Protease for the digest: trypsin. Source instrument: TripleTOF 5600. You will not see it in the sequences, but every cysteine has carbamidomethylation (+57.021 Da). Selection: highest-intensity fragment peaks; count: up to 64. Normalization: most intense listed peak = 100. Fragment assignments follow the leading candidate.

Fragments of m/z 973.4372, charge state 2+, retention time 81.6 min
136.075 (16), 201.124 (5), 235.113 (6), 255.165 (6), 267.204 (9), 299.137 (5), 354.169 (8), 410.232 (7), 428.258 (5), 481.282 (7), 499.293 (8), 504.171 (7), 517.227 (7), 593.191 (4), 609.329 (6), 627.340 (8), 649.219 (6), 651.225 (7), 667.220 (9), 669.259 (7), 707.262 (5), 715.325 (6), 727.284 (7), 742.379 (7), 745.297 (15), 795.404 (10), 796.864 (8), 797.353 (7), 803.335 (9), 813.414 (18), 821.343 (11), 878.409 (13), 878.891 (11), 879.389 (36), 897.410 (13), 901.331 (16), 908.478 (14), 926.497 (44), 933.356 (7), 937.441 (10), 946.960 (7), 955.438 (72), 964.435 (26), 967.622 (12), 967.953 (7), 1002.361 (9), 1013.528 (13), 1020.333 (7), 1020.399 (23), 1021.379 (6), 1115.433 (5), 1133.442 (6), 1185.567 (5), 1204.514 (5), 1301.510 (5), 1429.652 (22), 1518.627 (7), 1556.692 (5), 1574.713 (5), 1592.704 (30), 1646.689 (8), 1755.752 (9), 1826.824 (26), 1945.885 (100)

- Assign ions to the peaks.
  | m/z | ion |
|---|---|
| 354.17 | y(3) |
| 517.23 | y(4) |
| 933.36 | y(8) |
| 1020.40 | y(9) |
| 1133.44 | y(10) |
| 1204.51 | y(11) |
| 1518.63 | y(14) |
| 1646.69 | y(16) |
| 201.12 | b(2) |
| 428.26 | b(5) |
| 499.29 | b(6) |
| 627.34 | b(7) |
| 742.38 | b(8) |
| 813.41 | b(9) |
| 926.50 | b(10) |
| 1013.53 | b(11) |
| 1185.57 | b(13) |
| 1429.65 | b(15) |
| 1592.70 | b(16) |
| 1755.75 | b(17) |
| 1826.82 | b(18) |
| 1002.36 | y(9)-18 |
| 1115.43 | y(10)-18 |
| 1301.51 | y(12)-18 |
| 410.23 | b(5)-18 |
| 481.28 | b(6)-18 |
| 609.33 | b(7)-18 |
| 795.40 | b(9)-18 |
| 908.48 | b(10)-18 |
| 1574.71 | b(16)-18 |
| 964.44 | prec-18^2 |
| 1945.89 | prec |
| 136.08 | immonium Y |

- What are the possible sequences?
  SIVGAAQDAISGDDEYYAT, probability 99%

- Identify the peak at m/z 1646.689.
  That peak, m/z 1646.689, is y(16): the last 16 residues (GAAQDAISGDDEYYAT), charge 1+.

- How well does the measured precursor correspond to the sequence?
  That is an error of +0.5 ppm, since the calculated m/z is 973.4367.